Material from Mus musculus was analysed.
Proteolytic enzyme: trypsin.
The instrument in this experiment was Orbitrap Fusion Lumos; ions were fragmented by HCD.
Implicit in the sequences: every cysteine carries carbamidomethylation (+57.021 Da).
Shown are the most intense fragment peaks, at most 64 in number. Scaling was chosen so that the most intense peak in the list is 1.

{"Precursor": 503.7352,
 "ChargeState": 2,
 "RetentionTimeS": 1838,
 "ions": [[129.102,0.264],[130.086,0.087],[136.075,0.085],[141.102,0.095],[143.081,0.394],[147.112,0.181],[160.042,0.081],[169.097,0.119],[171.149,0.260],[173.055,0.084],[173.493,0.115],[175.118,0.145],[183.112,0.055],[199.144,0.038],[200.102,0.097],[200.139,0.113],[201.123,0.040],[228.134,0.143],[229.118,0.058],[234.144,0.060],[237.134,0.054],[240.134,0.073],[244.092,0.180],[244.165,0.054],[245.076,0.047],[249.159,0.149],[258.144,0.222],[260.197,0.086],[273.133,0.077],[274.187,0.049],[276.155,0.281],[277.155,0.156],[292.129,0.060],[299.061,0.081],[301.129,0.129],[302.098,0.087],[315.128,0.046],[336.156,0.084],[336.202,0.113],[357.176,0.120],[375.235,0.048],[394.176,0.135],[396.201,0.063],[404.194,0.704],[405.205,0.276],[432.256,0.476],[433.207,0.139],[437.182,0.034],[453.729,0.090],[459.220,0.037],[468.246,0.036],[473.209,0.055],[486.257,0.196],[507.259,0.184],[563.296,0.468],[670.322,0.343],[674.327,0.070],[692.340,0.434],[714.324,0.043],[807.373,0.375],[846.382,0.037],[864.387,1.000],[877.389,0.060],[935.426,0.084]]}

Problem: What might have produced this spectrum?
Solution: AAGDEMGTVR - 0.99

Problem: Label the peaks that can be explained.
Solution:
* 864.387 = y8
* 432.256 = y4
* 563.296 = y5
* 692.340 = y6
* 143.081 = b2
* 807.373 = y7
* 258.144 = internal GTV
* 244.092 = internal AGD
* 175.118 = y1
* 200.102 = b3
* 302.098 = internal GDE
* 173.055 = internal GD
* 935.426 = y9
* 240.134 = internal GTV-H2O
* 674.327 = y6-H2O
* 183.112 = internal TV-H2O
* 274.187 = y2
* 375.235 = y3
* 245.076 = internal DE
* 315.128 = b4
* 201.123 = internal TV
* 846.382 = y8-H2O
Probable co-eluting peptide: VVHYLCSK (2+), giving y1 147.112, b2 199.144, y2 234.144, b3 336.202, y3 394.176, y4 507.259, y5 670.322